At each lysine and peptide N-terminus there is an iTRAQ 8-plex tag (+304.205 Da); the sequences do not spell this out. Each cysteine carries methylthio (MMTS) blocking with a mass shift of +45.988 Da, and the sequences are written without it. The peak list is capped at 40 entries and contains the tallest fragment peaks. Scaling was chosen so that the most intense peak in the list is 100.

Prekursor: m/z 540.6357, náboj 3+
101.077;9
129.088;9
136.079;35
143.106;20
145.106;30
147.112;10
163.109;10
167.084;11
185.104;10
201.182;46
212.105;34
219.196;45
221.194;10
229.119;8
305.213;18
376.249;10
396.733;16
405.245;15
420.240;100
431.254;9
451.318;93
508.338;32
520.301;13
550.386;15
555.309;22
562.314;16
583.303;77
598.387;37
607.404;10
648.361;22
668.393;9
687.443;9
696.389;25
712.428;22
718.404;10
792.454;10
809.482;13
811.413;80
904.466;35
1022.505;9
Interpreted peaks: 212.105 is PN internal, 229.119 is ID internal, 305.213 is whole tag, 396.733 is y4-NH3++, 405.245 is y4++, 420.240 is b1+, 451.318 is y1+, 555.309 is a2+, 583.303 is b2+, 598.387 is y2+, 668.393 is a3+, 696.389 is b3+, 712.428 is y3+, 792.454 is y4-NH3+, 809.482 is y4+, 811.413 is b4+, 1022.505 is b6+
Candidate: DYIDPNFK (prob. 99%)
Mods: only the fixed ones
Molecular formula: C61[13C]14H114N16[15N]2O21
Calculated monoisotopic mass: 1618.8816 Da
Precursor mass error: +2.2 ppm
Intensity explained: 58%
Backbone bonds with an ion: 7 of 7

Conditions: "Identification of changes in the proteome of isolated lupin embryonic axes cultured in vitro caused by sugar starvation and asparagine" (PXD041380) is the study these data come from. Organisms in this study: Lupinus albus and Lupinus mutabilis. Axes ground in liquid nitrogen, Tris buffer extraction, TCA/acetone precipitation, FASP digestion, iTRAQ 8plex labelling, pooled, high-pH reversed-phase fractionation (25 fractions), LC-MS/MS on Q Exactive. Experimental condition: material: embryonic axes; time: 96 h in vitro culture; medium: Heller medium. The protease used was trypsin. Acquisition was done on Q Exactive.